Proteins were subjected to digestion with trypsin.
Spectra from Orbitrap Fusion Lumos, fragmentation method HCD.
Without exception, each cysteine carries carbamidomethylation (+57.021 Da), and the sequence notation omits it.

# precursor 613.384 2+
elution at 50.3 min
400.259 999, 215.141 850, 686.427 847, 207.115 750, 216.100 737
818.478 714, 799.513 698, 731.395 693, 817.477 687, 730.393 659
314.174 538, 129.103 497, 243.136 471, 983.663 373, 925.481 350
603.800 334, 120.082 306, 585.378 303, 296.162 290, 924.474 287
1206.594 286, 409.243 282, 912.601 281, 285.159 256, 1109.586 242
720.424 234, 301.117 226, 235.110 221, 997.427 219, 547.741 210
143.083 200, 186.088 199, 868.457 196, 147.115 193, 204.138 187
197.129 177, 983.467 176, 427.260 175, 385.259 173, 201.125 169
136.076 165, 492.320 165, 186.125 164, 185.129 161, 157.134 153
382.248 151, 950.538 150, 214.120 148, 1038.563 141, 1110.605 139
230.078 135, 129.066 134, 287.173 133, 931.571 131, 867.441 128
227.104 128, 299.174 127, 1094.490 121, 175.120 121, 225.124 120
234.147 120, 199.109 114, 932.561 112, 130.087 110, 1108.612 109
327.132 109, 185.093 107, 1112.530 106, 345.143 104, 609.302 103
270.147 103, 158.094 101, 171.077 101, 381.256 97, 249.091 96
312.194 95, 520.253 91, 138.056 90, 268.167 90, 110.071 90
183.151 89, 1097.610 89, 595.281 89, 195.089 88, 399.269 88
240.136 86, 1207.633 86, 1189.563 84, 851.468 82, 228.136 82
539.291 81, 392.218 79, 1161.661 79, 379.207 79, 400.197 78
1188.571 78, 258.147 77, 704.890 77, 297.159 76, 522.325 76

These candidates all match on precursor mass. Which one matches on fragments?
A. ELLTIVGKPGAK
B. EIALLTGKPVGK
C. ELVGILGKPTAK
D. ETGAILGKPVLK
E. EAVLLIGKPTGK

It is B, EIALLTGKPVGK.

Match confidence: 99%
Peak labels:
129.103  y1-H2O
130.087  y1-NH3
147.115  y1
186.125  y2-H2O
204.138  y2
215.141  a2
225.124  b2-H2O
243.136  b2
287.173  int TGK
296.162  b3-H2O
314.174  b3
382.248  y4-H2O
400.259  y4
427.260  b4
492.320  y10^2
585.378  y6
686.427  y7
799.513  y8
912.601  y9
Another precursor seems to contribute: AASDIAM[Oxidation]TELPPTHPIR (3+, m/z 612.65): b2 143.083, y1 175.120, b4 345.143, y3 385.259, y6 720.424, y7 817.477